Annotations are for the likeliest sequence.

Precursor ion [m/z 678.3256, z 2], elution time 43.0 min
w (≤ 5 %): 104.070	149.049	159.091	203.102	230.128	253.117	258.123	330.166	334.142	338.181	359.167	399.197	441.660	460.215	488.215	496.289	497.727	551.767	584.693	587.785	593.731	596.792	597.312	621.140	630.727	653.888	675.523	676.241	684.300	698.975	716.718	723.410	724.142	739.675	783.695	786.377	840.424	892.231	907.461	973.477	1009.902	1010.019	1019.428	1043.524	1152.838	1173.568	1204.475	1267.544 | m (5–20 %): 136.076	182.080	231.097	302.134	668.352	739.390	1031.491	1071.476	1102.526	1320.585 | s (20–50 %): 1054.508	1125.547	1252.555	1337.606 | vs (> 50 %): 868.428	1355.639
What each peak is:
ion	m/z
immonium Y	136.076
immonium W	159.091
y1	182.080
a2	203.102
b2	231.097
b3	302.134
y2	338.181
a4	460.215
b4	488.215
b10^2	587.785
y4	597.312
y5	668.352
y6	739.390
y7	868.428
y8	1054.508
y9	1125.547
precursor	1355.639
Hits:
  TEAWEAAMKRY	99%
Modifications: none | Cleavages seen: 8 of 10 | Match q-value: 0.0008 | Organism: Homo sapiens

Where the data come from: The sample analysed here came from Homo sapiens. The experiment did not involve protease digestion of the sample. Instrument for these spectra: Orbitrap Fusion Lumos.